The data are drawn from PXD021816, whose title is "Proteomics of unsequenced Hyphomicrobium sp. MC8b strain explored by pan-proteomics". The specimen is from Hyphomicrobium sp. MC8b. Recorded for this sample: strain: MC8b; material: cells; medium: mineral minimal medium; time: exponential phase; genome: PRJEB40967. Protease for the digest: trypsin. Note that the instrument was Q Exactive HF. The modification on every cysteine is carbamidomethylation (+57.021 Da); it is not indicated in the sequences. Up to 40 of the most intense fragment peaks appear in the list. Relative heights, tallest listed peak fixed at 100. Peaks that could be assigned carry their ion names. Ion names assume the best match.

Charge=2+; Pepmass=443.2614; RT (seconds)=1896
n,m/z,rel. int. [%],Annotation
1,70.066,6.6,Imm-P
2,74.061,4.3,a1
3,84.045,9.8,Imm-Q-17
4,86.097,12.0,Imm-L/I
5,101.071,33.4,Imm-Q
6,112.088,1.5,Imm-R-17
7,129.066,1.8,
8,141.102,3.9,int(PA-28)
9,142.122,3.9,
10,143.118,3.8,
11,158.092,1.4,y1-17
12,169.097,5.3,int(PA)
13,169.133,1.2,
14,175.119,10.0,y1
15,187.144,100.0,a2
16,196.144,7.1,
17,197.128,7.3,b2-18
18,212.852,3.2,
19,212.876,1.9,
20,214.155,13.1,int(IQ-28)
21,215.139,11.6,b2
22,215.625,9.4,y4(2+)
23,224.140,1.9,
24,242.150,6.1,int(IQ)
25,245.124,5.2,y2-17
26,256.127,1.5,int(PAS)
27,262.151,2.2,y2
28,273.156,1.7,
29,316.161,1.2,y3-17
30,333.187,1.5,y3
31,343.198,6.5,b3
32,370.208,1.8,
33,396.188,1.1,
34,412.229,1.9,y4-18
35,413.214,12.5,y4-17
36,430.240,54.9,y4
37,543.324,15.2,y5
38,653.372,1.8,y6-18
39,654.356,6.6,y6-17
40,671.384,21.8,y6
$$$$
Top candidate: TIQIPASR
Confidence in the match: 99%
Modifications: none
Chemical formula: C38H68N12O12
Calculated mass: 884.5080 Da
Cleavages seen: 6 of 7
Order not fixed by the main ion series: T1-I2